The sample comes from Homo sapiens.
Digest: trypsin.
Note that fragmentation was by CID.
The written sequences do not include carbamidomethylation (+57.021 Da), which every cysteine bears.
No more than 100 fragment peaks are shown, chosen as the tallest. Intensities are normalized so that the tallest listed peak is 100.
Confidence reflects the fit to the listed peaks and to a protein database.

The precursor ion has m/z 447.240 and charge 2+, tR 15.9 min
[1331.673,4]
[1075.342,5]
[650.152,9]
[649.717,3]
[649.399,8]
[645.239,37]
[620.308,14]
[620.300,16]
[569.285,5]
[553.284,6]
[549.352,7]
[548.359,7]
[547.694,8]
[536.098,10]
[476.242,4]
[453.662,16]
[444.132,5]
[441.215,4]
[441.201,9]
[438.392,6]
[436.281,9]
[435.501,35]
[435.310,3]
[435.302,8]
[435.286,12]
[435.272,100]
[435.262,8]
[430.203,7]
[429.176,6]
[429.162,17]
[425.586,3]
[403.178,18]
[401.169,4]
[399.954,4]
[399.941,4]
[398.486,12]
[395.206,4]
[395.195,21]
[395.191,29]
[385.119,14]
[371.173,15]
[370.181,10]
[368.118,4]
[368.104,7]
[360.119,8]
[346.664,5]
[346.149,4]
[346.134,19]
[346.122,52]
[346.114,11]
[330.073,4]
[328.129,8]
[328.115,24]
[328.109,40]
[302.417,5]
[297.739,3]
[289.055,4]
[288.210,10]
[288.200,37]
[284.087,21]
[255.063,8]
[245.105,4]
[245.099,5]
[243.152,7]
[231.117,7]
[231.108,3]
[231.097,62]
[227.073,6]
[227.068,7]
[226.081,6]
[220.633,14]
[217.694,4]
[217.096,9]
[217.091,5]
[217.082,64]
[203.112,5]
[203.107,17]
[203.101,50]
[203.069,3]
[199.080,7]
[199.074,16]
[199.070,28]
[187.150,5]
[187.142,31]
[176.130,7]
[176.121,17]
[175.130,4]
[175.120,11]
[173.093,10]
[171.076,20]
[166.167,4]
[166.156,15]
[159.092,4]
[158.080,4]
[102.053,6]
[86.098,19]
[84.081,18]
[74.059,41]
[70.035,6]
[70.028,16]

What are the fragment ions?
74.059 [immonium T], 86.098 [immonium L/I], 102.053 [a_1], 175.120 [y_1], 217.082 [a_2], 227.068 [b_2-H2O], 288.200 [y_2], 328.115 [b_3-H2O], 346.122 [b_3], 435.272 [y_3], 441.201 [b_4-H2O], 548.359 [y_4], 649.399 [y_5]

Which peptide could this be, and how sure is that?
EDTIFLR
Certainty: good, 95%
Lower-ranked matches: nothing close

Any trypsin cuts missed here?
Missed cleavages: none.